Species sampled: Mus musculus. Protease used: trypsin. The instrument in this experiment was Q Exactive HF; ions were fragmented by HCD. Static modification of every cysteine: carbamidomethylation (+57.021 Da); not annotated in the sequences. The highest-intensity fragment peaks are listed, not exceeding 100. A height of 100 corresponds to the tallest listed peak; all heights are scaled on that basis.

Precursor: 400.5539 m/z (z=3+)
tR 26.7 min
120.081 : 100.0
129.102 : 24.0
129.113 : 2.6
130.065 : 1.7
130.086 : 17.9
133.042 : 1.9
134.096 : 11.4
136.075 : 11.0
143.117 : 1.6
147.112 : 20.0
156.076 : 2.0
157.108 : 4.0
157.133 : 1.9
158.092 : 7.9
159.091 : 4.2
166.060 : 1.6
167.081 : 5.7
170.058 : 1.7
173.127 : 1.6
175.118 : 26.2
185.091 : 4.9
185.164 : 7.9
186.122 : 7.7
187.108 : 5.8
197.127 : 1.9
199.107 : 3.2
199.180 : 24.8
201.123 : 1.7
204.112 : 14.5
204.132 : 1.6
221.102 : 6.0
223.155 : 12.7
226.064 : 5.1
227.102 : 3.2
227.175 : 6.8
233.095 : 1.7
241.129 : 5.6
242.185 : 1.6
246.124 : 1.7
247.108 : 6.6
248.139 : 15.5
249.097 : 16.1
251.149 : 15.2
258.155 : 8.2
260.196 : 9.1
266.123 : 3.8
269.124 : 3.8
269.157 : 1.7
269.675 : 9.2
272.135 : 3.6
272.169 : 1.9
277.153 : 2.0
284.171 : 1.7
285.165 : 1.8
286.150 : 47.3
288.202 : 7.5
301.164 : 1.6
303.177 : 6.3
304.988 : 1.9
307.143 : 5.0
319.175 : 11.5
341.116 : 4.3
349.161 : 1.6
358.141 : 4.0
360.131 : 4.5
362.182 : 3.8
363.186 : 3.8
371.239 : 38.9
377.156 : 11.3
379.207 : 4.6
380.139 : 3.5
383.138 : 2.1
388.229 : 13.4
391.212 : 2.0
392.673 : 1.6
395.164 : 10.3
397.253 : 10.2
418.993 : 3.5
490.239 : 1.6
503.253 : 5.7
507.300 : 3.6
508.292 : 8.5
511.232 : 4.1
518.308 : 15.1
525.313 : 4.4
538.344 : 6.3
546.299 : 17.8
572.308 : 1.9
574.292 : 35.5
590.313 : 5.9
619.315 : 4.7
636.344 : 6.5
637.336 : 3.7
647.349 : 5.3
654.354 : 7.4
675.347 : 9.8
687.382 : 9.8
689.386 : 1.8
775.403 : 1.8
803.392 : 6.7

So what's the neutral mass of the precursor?
The expression (m/z − 1.00728) × 3 evaluates to 1198.640 Da.

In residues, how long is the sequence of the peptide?
Residue count: 9.

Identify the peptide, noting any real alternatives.
REIFEQHLK
How sure: confident

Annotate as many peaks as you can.
120.081 -> immonium F, 129.102 -> y(1)-H2O, 129.113 -> a(1), 130.086 -> y(1)-NH3, 147.112 -> y(1), 242.185 -> y(2)-H2O, 258.155 -> a(2), 260.196 -> y(2), 269.124 -> b(2)-NH3, 286.150 -> b(2), 371.239 -> a(3), 377.156 -> EQH-H2O internal, 379.207 -> QHL internal, 395.164 -> EQH internal, 397.253 -> y(3), 507.300 -> y(4)-H2O, 508.292 -> y(4)-NH3, 518.308 -> a(4), 525.313 -> y(4), 546.299 -> b(4), 636.344 -> y(5)-H2O, 647.349 -> a(5), 654.354 -> y(5), 675.347 -> b(5), 775.403 -> a(6), 803.392 -> b(6)

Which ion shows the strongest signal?
m/z 120.081 represents immonium F, namely the immonium ion of phenylalanine.